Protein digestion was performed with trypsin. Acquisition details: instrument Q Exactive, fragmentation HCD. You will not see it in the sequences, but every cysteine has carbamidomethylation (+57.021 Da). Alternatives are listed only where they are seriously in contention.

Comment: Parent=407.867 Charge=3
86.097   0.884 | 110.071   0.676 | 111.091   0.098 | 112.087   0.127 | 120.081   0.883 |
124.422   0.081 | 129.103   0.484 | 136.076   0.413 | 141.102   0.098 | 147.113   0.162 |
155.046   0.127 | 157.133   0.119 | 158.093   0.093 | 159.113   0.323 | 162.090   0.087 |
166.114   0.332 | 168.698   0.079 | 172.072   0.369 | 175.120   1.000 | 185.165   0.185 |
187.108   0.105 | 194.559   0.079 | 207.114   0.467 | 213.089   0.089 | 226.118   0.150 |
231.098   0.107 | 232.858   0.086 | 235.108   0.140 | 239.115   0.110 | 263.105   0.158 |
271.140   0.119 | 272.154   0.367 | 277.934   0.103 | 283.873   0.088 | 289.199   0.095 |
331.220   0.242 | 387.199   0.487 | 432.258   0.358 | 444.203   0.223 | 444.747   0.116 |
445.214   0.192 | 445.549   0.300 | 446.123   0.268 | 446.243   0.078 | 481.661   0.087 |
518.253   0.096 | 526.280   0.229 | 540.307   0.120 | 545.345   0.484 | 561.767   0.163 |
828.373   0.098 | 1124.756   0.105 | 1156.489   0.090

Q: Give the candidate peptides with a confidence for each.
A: VSFDTEPDRR [99%]

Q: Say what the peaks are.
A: y1 = 175.120 | imm. F = 120.081 | y6++ = 387.199 | y4++ = 272.154 | y2++ = 166.114 | a2 = 159.113 | y2 = 331.220 | y4-NH3 = 526.280 | y9++ = 561.767 | imm. R-NH3 = 112.087 | b2 = 187.108 | y8++ = 518.253 | y1-NH3 = 158.093 | y3 = 446.243

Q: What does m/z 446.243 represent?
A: The ion y3 accounts for m/z 446.243: the last 3 residues (DRR), charge 1+.

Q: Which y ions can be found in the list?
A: y1, y2, y3, y4, y6, y8 and y9.

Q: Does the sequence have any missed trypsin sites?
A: 1, located after R9.